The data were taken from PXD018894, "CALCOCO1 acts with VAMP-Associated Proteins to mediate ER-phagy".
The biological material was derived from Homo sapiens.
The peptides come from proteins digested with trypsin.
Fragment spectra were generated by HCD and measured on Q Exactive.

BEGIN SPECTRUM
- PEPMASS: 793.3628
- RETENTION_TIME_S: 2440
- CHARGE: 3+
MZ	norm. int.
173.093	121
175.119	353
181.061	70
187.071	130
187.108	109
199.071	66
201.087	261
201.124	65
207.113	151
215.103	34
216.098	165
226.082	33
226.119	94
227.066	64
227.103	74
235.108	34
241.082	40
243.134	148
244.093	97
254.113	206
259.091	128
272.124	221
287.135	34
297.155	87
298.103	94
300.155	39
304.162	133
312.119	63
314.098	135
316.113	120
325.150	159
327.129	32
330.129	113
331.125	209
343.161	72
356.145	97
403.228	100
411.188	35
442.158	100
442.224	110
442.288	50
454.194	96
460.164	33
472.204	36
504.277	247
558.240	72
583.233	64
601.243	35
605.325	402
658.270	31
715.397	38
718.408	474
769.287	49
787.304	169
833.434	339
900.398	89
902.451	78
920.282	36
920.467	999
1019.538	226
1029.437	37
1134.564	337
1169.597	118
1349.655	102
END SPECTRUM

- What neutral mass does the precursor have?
  2377.067 Da, the result of (m/z minus 1.00728) times 3.

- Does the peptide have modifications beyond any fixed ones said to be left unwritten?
  No.

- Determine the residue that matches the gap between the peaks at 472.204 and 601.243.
  The match is glutamate (E): gap 129.039, residue mass 129.043.

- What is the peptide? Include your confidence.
  EAAAEEGELESQDVSDLTTVER
Confidence in the match: firm, 99%
Other contenders: none found

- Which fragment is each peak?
  y1+	175.119
y2+	304.162
y3+	403.228
y4+	504.277
y5+	605.325
y6+	718.408
y7+	833.434
y8+	920.467
y9+	1019.538
y10+	1134.564
y12+	1349.655
b2+	201.087
b3+	272.124
b4+	343.161
b5+	472.204
b6+	601.243
b7+	658.270
b8+	787.304
b9+	900.398
b10+	1029.437
y2-NH3+	287.135
y8-H2O+	902.451
b3-H2O+	254.113
b4-H2O+	325.150
b5-H2O+	454.194
b6-H2O+	583.233
a2+	173.093
internal EG	187.071
internal VS	187.108
internal TV	201.124
internal DV	215.103
internal SQ	216.098
internal EE-H2O	241.082
internal EL	243.134
internal QD	244.093
internal EE	259.091
internal EEG-H2O	298.103
internal GEL	300.155
internal AEE-H2O	312.119
internal EEG	316.113
internal AEE	330.129
internal SQD	331.125
internal ESQD	460.164

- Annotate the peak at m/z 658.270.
  Ion b7+ is the peak at m/z 658.270: the first 7 residues (EAAAEEG), charge 1+.